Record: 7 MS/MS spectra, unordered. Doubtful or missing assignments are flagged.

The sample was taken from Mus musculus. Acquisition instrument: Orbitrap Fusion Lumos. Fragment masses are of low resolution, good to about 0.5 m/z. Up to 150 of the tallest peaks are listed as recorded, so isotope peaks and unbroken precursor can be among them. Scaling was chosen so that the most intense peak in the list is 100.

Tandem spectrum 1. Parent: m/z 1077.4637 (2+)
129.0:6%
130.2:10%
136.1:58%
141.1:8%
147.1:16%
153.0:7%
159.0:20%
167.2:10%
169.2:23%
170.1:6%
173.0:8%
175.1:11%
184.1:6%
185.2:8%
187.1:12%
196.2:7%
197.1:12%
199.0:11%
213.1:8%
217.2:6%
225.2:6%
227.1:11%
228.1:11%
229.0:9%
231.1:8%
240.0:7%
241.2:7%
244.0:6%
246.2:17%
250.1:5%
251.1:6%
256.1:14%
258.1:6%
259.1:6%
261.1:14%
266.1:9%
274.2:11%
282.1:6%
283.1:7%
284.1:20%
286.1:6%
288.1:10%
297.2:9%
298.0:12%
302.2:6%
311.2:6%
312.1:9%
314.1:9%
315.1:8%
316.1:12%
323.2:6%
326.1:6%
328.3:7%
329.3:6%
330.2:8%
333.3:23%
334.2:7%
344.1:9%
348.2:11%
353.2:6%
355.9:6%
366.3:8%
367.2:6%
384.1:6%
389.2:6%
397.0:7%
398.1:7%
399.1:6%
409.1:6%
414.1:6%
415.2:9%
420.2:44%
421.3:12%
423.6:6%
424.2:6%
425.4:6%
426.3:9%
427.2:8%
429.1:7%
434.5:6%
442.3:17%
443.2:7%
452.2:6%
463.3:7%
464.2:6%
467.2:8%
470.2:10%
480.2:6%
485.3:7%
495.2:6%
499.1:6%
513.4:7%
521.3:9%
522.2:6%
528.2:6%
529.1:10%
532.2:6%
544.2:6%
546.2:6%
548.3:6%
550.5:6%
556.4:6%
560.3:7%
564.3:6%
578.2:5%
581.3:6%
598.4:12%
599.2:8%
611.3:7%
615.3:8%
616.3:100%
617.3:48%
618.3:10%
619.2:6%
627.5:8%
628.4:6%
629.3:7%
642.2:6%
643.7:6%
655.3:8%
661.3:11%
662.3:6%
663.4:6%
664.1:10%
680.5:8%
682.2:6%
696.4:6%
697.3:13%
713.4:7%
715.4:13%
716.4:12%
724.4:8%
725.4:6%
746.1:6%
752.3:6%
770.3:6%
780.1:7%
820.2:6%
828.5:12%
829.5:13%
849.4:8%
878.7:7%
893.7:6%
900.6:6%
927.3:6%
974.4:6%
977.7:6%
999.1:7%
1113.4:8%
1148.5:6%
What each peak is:
| m/z | ion |
|---|---|
| 147.1 | y1 +K |
| 420.2 | y3 +SW |
| 616.3 | y5 +PV |
| 715.4 | y6 +V |
| 828.5 | y7 +L |
| 246.2 | b3 +SAS |
| 521.3 | b6 +STS |
| 1113.4 | b11 |
| 598.4 | y5-H2O |
| 141.1 | b2-H2O |
| 316.1 | y2-NH3 or b4-NH3 |
| 333.3 | y2 or b4 |
| 421.3 | y3 M+1 |
| 617.3 | y5 M+1 |
Peptide: SASSTSSGS(+79.97)NS(+79.97)NVLVPVSWK (prob. 15%) or SASSTSS(+79.97)GSNS(+79.97)NVLVPVSWK (prob. 15%) or SASSTSS(+79.97)GS(+79.97)NSNVLVPVSWK (prob. 10%) or SASSTS(+79.97)S(+79.97)GSNSNVLVPVSWK (prob. 5%)

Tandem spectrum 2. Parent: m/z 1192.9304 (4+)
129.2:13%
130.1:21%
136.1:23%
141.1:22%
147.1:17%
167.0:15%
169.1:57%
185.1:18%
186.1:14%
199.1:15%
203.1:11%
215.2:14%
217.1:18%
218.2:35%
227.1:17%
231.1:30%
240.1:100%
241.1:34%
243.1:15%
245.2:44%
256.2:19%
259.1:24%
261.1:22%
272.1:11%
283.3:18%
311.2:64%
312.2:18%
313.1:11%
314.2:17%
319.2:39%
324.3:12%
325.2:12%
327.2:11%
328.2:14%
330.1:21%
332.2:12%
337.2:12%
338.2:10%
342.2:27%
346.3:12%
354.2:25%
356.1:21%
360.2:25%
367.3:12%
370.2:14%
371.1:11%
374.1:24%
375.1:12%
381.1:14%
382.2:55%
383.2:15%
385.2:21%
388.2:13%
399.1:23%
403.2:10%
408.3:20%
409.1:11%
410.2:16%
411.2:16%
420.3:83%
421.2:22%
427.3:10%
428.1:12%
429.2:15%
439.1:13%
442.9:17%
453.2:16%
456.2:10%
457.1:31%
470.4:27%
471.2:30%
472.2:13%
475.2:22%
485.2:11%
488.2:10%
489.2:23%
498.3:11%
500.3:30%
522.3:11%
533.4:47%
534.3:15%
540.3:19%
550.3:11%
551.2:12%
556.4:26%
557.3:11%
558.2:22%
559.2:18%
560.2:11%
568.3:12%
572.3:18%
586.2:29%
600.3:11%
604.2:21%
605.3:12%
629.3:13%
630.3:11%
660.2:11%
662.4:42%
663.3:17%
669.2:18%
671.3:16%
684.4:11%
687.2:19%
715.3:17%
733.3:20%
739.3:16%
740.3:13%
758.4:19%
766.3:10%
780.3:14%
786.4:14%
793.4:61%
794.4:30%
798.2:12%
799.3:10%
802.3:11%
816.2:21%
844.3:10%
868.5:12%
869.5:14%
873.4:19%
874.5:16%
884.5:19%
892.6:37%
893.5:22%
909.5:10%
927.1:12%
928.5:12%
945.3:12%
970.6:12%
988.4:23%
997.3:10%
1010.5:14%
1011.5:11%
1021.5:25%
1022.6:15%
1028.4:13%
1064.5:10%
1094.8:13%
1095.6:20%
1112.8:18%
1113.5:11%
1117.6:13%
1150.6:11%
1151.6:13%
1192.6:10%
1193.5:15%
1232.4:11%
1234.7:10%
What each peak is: no assignments
Peptide: unassigned

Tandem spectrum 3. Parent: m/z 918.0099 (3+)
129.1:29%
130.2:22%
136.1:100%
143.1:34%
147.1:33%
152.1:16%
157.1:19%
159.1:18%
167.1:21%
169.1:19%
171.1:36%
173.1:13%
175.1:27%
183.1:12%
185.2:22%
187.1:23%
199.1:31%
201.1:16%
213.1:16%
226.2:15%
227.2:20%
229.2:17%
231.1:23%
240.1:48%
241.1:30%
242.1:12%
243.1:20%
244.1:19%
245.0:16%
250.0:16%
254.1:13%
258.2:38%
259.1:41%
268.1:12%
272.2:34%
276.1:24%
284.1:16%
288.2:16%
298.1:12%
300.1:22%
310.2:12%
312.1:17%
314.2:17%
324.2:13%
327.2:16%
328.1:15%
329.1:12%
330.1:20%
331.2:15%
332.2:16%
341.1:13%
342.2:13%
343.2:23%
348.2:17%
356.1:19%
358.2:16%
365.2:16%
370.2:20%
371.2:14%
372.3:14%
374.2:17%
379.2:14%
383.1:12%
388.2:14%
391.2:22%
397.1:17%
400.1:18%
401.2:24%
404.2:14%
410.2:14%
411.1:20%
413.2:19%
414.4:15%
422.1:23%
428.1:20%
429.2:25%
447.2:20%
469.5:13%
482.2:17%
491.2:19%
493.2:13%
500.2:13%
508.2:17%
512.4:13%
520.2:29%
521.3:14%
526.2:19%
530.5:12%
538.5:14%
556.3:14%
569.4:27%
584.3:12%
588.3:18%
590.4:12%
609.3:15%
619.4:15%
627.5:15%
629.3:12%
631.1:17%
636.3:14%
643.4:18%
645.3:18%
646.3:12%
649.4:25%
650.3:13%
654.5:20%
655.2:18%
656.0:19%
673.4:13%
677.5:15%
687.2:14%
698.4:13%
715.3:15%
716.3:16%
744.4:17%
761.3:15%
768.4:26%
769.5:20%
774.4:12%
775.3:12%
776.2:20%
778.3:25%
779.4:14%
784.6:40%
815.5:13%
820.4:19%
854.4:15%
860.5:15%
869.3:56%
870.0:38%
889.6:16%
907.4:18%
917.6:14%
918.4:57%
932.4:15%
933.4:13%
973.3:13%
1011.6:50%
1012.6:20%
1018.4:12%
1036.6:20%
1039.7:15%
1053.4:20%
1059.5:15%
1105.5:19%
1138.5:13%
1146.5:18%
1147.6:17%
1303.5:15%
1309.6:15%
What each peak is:
| m/z | ion |
|---|---|
| 147.1 | y1 +K |
| 276.1 | y2 +E |
| 391.2 | y3 +D |
| 520.2 | y4 +E |
| 649.4 | y5 +E |
| 778.3 | y6 +E |
| 907.4 | y7 +E |
| 187.1 | b2 +VS |
| 258.2 | b3 +A |
| 629.3 | b6 +LEE |
| 744.4 | b7 +D |
| 1105.5 | b10 +MDD |
| 1303.5 | b22++ |
| 129.1 | y1-H2O |
| 259.1 | y2-NH3 |
| 374.2 | y3-NH3 |
| 761.3 | y6-NH3 |
| 1018.4 | y8-H2O |
| 169.1 | b2-H2O |
| 240.1 | b3-H2O |
| 482.2 | b5-H2O |
| 650.3 | y5 M+1 |
| 779.4 | y6 M+1 |
Peptide: VSALEEDMDDVESS(+79.97)EEEEEEDEK (prob. 50%) or VSALEEDMDDVES(+79.97)SEEEEEEDEK (prob. 50%)
From protein: Pre-mRNA-splicing factor 38A (Prpf38a, Q4FK66)

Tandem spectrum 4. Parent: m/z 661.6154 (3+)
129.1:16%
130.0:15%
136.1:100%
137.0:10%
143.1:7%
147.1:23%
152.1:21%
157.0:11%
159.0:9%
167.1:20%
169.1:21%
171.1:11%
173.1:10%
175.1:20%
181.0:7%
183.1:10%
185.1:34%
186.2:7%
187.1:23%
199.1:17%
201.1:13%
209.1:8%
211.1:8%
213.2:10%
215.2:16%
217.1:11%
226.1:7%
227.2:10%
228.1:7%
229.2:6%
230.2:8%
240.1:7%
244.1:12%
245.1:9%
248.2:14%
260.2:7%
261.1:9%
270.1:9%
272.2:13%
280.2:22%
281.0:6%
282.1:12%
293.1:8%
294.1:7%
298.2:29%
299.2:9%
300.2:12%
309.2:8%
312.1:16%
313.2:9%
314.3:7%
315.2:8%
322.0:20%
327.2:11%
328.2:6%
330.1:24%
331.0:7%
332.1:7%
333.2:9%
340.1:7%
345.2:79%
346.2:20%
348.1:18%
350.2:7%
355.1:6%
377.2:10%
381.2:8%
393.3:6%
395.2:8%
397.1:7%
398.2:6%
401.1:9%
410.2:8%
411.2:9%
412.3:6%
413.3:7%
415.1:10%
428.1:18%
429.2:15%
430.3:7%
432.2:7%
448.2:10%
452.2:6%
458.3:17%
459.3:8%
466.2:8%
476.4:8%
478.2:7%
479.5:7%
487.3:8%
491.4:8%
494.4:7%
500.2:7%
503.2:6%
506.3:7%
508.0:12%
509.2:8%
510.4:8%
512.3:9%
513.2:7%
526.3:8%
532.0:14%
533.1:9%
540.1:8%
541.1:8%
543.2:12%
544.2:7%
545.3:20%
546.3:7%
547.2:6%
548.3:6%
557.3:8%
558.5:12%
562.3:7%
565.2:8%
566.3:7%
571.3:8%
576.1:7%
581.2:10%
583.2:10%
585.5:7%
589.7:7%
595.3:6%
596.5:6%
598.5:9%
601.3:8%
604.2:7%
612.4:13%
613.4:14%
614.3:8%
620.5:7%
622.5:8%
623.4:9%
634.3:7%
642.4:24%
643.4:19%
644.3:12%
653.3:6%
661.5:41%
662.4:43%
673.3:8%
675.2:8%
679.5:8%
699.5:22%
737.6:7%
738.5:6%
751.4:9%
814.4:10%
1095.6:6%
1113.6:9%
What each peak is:
| m/z | ion |
|---|---|
| 147.1 | y1 +K |
| 248.2 | y2 +T |
| 345.2 | y3 +P |
| 458.3 | y4 +L |
| 545.3 | y5 +S |
| 642.4 | y6 +P |
| 699.5 | y7 +G |
| 814.4 | y8 +D |
| 215.2 | b2 +VD |
| 312.1 | b3 +P |
| 512.3 | b5 +SL |
| 129.1 | y1-H2O |
| 327.2 | y3-H2O |
| 1113.6 | y11-H3PO4 |
| 381.2 | b4-H2O |
| 187.1 | a2 |
| 546.3 | y5 M+1 |
Peptide: VDPSLMEDS(+79.97)DDGPSLPTK (prob. 95%)
Bonds covered: 11 of 17
From protein: Protein RER1 (Rer1, Q9CQU3)
Order taken from the database: V1-D2, S4-L5, M6-D10

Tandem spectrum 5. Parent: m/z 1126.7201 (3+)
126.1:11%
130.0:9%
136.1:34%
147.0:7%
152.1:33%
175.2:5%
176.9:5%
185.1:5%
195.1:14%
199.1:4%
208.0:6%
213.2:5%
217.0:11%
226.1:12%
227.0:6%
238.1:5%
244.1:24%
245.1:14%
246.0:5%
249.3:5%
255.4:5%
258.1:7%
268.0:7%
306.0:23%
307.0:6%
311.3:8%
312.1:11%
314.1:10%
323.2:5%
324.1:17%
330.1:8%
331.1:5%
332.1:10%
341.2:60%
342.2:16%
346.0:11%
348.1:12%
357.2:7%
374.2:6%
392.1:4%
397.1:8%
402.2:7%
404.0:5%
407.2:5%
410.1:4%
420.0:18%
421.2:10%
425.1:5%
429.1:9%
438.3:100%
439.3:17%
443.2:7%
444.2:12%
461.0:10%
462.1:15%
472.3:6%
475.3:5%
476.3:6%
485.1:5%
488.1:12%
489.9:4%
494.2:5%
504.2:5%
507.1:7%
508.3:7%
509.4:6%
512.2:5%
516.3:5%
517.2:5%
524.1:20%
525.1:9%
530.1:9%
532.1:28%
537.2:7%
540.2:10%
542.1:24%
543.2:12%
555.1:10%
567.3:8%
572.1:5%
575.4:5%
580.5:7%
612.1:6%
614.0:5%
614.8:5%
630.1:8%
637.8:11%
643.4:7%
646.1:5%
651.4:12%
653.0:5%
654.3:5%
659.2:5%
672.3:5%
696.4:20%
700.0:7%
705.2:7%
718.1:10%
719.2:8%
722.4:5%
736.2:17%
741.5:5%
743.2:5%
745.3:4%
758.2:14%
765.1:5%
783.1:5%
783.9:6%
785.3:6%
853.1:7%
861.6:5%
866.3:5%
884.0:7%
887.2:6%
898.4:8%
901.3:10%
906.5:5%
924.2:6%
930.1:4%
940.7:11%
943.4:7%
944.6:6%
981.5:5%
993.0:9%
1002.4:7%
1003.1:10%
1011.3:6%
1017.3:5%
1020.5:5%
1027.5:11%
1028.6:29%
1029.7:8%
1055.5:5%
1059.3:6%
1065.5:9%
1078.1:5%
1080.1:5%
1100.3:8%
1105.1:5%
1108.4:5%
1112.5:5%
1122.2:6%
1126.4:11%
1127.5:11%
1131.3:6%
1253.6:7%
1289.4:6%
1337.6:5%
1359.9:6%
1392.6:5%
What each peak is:
| m/z | ion |
|---|---|
| 244.1 | y2 +PK |
| 341.2 | y3 +P |
| 438.3 | y4 +P |
| 567.3 | y5 +E |
| 696.4 | y6 +E |
| 940.7 | y8 +ED |
| 1027.5 | y9 +S |
| 258.1 | b2 +KE |
| 402.2 | b4 +SG |
| 1100.3 | b10 |
| 226.1 | y2-H2O |
| 758.2 | b8-H3PO4 |
| 444.2 | b9-H3PO4++ |
| 130.0 | y1-NH3 or b2++ |
| 439.3 | y4 M+1 |
Peptide: KESGGS(+79.97)DDEDEDDDDDESSEDSEDEEPPPK (prob. 65%) or KES(+79.97)GGSDDEDEDDDDDESSEDSEDEEPPPK (prob. 30%)
From protein: Heterochromatin protein 1-binding protein 3 (Hp1bp3, Q3TEA8)

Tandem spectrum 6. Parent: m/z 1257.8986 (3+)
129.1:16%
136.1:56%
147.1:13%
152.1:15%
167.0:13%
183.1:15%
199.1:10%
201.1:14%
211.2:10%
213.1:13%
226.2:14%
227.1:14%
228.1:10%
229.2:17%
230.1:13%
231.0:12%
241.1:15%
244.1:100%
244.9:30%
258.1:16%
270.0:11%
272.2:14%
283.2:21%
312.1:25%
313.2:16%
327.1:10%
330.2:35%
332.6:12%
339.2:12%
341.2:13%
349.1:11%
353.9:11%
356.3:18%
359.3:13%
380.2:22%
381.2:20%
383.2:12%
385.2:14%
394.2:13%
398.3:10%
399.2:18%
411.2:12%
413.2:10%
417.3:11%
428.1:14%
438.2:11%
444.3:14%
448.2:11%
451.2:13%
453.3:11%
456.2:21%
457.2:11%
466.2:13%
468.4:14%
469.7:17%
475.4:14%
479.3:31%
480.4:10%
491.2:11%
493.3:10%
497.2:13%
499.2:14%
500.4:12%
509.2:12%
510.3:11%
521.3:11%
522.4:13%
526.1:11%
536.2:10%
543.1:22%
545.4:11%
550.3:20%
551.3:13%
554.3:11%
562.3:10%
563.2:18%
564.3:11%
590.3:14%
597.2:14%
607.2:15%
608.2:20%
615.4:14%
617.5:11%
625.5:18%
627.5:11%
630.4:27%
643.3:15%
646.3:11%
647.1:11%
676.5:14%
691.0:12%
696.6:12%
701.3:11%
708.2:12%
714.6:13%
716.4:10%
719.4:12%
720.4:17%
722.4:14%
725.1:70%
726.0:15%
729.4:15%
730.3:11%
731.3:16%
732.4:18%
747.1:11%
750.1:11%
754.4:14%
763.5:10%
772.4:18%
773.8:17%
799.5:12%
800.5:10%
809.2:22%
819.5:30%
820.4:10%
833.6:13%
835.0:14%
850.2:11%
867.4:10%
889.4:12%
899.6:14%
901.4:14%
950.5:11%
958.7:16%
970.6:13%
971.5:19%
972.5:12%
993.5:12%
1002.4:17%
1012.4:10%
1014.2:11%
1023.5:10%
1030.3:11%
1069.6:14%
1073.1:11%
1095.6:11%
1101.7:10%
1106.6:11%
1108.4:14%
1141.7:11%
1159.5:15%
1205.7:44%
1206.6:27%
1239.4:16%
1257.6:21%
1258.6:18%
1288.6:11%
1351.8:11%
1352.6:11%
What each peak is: no assignments
Peptide: not identified

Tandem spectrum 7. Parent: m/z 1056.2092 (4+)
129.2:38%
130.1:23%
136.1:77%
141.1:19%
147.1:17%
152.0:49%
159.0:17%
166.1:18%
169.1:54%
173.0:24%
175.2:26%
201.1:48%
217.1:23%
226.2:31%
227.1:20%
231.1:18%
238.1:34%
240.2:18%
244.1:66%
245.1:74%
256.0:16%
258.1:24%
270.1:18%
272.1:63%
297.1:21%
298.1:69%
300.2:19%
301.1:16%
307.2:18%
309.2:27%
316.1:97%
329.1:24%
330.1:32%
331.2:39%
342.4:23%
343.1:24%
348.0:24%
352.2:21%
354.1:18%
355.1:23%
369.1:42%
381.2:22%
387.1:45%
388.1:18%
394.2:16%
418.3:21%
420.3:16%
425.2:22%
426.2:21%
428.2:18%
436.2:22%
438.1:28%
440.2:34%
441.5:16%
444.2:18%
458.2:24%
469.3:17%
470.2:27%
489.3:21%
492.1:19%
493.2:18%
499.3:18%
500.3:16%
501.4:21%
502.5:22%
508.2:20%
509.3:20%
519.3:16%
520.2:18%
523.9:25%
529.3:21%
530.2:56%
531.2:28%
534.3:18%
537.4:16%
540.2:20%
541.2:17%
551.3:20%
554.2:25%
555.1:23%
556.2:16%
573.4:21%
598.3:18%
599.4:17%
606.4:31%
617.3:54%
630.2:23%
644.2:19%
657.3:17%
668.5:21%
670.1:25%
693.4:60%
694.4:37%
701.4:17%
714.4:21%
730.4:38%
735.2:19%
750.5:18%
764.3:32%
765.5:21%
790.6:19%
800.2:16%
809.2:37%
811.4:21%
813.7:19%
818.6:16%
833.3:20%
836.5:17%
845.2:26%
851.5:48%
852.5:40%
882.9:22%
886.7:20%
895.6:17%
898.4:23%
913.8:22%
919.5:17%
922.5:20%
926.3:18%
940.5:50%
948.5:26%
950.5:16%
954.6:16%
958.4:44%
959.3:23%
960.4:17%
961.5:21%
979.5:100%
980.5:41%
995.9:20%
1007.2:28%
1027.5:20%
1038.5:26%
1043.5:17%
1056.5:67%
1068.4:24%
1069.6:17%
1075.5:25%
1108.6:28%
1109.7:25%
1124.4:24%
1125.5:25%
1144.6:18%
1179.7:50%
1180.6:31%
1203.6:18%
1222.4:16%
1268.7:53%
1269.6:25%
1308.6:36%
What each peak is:
| m/z | ion |
|---|---|
| 147.1 | y1 +K |
| 244.1 | y2 +P |
| 331.2 | y3 +S |
| 418.3 | y4 +S |
| 519.3 | y5 +T |
| 606.4 | y6 +S |
| 693.4 | y7 +S |
| 764.3 | y8 +A |
| 851.5 | y9 +S |
| 922.5 | y10 +A |
| 979.5 | y11 +G |
| 1108.6 | y12 +E |
| 1179.7 | y13 +A |
| 1308.6 | y14 +E |
| 245.1 | b2 +DE |
| 316.1 | b3 +A |
| 387.1 | b4 +A |
| 458.2 | b5 +A |
| 529.3 | b6 +A |
| 630.2 | b7 +T |
| 129.2 | y1-H2O |
| 226.2 | y2-H2O |
| 298.1 | b3-H2O |
| 369.1 | b4-H2O |
| 440.2 | b5-H2O |
| 217.1 | a2 |
| 765.5 | y8 M+1 |
| 980.5 | y11 M+1 |
| 1109.7 | y12 M+1 |
| 1180.6 | y13 M+1 |
Peptide: DEAAAATEPGAGAADKEAAEAEPAEPSS(+79.97)PAAEAEGASASSTSSPK (prob. 80%) or DEAAAATEPGAGAADKEAAEAEPAEPS(+79.97)SPAAEAEGASASSTSSPK (prob. 20%)
From protein: Myristoylated alanine-rich C-kinase substrate (Marcks, P26645)